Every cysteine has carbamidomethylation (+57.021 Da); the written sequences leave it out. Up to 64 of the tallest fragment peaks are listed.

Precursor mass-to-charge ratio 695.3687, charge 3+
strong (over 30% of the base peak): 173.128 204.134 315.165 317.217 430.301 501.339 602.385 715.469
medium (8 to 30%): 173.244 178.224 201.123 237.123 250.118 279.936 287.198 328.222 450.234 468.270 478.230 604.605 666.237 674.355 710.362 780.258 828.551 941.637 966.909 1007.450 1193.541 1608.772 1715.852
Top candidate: TVNYITYDGGGDLLTALLGK (0.99)
Explained intensity: 69%
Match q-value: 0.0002
Residues whose order the peaks leave open: T1-V2, I5-D12, G19-K20
Annotation: a(2) 173.128, b(2) 201.123, y(2) 204.134, b(3) 315.165, y(3) 317.217, LLT internal 328.222, y(4) 430.301, a(4) 450.234, b(4) 478.230, y(5) 501.339, y(6) 602.385, b(6)-H2O 674.355, y(7) 715.469, y(8) 828.551

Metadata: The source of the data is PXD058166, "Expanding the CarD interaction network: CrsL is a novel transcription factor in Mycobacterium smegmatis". This one is from Mycolicibacterium smegmatis. Recorded for this sample: material: cells; genotype: CarD-FLAG; treatment: anhydrotetracycline induction; dose: 1 ng/mL anhydrotetracycline; time: stationary phase (24 h); medium: Middlebrook 7H9 with 0.2% glycerol and 0.05% Tween 80; extract: anti-FLAG immunoprecipitation eluate. The enzyme used for digestion was trypsin. Acquisition: HCD on Orbitrap Fusion Lumos.